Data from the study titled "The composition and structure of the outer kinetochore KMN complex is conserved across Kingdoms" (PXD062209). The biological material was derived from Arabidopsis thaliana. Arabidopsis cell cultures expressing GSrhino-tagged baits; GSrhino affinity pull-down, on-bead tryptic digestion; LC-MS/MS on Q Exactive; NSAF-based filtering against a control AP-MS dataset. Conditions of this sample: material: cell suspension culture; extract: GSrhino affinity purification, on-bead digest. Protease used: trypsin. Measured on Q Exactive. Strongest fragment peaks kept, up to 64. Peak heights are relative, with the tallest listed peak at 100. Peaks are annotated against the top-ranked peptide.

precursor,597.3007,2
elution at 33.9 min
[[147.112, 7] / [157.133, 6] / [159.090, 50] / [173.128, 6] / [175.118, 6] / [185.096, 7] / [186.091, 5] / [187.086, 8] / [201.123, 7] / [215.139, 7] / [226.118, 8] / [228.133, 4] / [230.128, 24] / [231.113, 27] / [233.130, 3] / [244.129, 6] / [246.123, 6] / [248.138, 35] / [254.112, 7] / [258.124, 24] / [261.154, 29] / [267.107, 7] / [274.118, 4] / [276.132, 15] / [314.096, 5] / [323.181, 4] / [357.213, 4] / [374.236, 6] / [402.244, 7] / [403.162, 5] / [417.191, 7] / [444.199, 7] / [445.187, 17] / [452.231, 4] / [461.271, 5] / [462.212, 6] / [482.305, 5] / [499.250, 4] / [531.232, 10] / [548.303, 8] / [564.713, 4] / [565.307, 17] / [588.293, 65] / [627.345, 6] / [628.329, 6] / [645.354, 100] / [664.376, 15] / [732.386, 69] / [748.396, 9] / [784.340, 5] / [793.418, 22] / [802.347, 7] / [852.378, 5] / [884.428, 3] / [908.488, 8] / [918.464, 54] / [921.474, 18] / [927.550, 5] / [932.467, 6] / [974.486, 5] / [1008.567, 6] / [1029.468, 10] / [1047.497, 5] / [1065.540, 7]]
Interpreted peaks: 147.112 y1; 159.090 W immonium; 173.128 int. SI-CO; 201.123 int. SI; 228.133 int. IN; 244.129 y2-NH3; 246.123 int. WS-CO; 248.138 a2; 258.124 b2-H2O; 261.154 y2; 274.118 int. WS; 276.132 b2; 323.181 y6^2; 357.213 y3-NH3; 374.236 y3; 444.199 b3-H2O; 445.187 b3-NH3; 461.271 y4; 462.212 b3; 499.250 int. PSSIN; 531.232 b4-H2O; 548.303 y5; 588.293 prec-H2O^2; 627.345 y6-H2O; 628.329 y6-NH3; 645.354 y6; 732.386 y7; 802.347 b7-H2O; 918.464 y8; 1029.468 b9-H2O; 1047.497 b9; 1065.540 y9
Interpretation: QFWSPSSINK
Certainty: 0.99
Monoisotopic mass: 1192.5877 Da
Explained intensity: 68%
Order taken from the database: none